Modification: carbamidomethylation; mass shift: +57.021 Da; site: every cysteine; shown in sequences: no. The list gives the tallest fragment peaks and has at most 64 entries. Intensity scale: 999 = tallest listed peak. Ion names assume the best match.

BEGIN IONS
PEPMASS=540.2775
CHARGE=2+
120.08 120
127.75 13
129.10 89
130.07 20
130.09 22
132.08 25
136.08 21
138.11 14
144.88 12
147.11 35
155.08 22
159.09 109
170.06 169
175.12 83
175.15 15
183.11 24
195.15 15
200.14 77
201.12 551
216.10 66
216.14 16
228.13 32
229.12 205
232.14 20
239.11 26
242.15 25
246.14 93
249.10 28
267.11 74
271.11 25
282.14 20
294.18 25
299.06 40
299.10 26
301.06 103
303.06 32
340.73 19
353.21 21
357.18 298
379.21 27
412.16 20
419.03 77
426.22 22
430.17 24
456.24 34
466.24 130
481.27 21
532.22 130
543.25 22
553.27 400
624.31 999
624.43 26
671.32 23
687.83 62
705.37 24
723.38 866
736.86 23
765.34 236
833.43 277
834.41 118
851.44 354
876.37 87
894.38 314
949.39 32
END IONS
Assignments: y1+ at 175.12, y2+ at 232.14, y3+ at 379.21, y4+ at 466.24, y5+ at 553.27, y6+ at 624.31, y7+ at 723.38, y8+ at 851.44, y8++ at 426.22, b2+ at 229.12, b3+ at 357.18, b4+ at 456.24, y7-H2O+ at 705.37, y8-H2O+ at 833.43, y8-NH3+ at 834.41, a2+ at 201.12, int. QV-CO at 200.14, int. QV at 228.13, int. LQ at 242.15, imm(F) at 120.08
Putative peptide: DLQVASSFGR 0.99
PTMs: none; Formula: C46H74N14O16; Intensity explained: 67%; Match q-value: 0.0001; Order not shown by the fragments: D1-L2

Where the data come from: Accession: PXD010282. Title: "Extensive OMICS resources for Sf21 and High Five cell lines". The study covers Spodoptera frugiperda and Trichoplusia ni. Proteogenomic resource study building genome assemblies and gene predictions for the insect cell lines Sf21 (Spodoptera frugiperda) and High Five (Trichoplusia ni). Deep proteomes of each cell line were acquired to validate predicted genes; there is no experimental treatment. Sample conditions: strain: High Five; material: cells; extract: tryptic peptides, high pH reversed-phase prefractionated; method: MaxQuant Andromeda peak list, HCD FTMS. The proteins underwent trypsin digestion. Multiply charged fragments may be listed at their singly charged m/z, since the data were charge-deconvoluted.